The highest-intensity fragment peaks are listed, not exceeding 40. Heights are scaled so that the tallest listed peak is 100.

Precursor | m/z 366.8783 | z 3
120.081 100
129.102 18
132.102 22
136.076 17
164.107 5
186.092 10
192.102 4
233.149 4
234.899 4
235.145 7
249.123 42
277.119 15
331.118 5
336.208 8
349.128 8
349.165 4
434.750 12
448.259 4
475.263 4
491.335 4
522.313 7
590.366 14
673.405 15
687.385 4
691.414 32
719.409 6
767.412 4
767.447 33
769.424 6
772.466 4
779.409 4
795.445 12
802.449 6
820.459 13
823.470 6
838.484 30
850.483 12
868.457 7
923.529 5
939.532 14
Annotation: [(132.10, "y1 +L"), (233.15, "y2 +T"), (277.12, "b2 +FE"), (795.45, "b6"), (475.26, "b8-H2O++"), (249.12, "a2"), (767.45, "a6"), (120.08, "F immonium"), (136.08, "Y immonium")]
Interpretation: FEKKYVATL (fairly high, 95%)
Mods: none
Monoisotopic mass: 1097.6121 Da
Mass error: +0.9 ppm
Matched intensity: 47%
Bonds covered: 4 of 8
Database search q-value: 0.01
Order not fixed by the main ion series: F1-E2, K3-V6

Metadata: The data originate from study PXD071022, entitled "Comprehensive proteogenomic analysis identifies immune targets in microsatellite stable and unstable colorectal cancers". Origin (species): Homo sapiens. A protease was not used on the sample before the peptides were measured. The instrument used was Orbitrap Ascend.